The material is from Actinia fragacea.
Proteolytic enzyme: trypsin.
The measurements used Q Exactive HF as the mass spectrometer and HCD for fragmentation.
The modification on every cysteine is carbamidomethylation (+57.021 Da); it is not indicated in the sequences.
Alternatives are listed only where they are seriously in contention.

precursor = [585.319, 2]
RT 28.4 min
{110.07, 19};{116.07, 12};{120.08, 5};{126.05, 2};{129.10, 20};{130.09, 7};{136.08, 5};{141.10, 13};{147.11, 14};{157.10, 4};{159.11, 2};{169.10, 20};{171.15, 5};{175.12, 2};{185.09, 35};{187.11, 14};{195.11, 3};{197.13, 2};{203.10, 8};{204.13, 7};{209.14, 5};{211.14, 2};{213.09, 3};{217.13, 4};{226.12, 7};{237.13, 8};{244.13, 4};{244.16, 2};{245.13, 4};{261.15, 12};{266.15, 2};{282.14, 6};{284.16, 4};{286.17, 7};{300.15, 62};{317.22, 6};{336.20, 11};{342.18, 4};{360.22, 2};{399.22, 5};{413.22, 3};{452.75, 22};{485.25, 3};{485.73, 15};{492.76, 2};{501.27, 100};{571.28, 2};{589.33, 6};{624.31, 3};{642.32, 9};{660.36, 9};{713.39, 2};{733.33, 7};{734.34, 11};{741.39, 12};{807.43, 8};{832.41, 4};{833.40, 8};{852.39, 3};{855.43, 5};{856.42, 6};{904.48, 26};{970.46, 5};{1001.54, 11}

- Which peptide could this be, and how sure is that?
  PAPPFAGTAVNK - firm

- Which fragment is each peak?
  501.27 -> y10++ | 904.48 -> y9 | 452.75 -> y9++ | 129.10 -> y1-H2O | 169.10 -> b2 | 147.11 -> y1 | 141.10 -> a2 | 261.15 -> y2 | 1001.54 -> y10 | 660.36 -> y7 | 807.43 -> y8 | 130.09 -> y1-NH3 | 589.33 -> y6 | 120.08 -> immonium F | 217.13 -> internal-PF-CO | 244.13 -> y2-NH3 | 245.13 -> internal-PF | 342.18 -> internal-PPF | 413.22 -> internal-APPF | 195.11 -> internal-PP | 266.15 -> b3 | 571.28 -> internal-PPFAGT | 360.22 -> y3 | 492.76 -> y10-NH3++

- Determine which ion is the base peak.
  That peak, m/z 501.27, is y10++: the last 10 residues (PPFAGTAVNK), charge 2+.

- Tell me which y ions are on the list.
  y1, y2, y3, y6, y7, y8, y9 and y10.